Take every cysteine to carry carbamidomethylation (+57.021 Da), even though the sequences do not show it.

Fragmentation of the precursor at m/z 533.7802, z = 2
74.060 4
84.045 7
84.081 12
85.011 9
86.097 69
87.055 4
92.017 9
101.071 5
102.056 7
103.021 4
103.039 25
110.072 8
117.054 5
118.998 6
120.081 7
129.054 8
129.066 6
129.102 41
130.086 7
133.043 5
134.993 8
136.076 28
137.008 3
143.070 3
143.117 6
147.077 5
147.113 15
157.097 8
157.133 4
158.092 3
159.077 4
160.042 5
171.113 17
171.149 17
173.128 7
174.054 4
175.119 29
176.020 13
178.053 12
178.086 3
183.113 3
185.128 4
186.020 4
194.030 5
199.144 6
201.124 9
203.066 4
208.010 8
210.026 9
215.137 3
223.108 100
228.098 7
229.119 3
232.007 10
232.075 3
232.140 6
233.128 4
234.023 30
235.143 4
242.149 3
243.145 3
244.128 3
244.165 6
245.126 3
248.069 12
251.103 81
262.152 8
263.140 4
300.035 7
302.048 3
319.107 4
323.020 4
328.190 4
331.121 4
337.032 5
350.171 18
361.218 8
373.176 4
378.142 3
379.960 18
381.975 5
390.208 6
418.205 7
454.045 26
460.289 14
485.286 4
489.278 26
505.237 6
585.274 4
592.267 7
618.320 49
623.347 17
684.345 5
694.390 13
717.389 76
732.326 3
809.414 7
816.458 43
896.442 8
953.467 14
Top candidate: SYVVEVQSR, confident, 99%
Mass error: +0.4 ppm | Explained intensity: 41% | Backbone bonds with an ion: 7 of 8 | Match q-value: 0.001 | From protein: NAD-specific glutamate dehydrogenase (GDH2, P33327) | Protein positions: 958-966 | Protein's organism: Saccharomyces cerevisiae
Matched peaks:
* 175.12 = y1
* 262.15 = y2
* 390.21 = y3
* 489.28 = y4
* 618.32 = y5
* 717.39 = y6
* 816.46 = y7
* 251.10 = b2
* 350.17 = b3
* 158.09 = y1-NH3
* 245.13 = y2-NH3
* 223.11 = a2
* 328.19 = int VVE
* 84.05 = immonium E-H2O
* 101.07 = immonium Q
* 102.06 = immonium E
* 136.08 = immonium Y

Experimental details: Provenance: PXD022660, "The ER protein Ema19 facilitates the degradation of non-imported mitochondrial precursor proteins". Organisms in this study: Chlamydomonas reinhardtii and Saccharomyces cerevisiae. Sample conditions: material: cell lysate; medium: full medium with 2% glucose; extract: GFP-Trap co-immunoprecipitation, on-bead tryptic digest. Digestion enzyme: trypsin. Acquired on Q Exactive HF. Note that fragments of known charge are reported as if singly charged.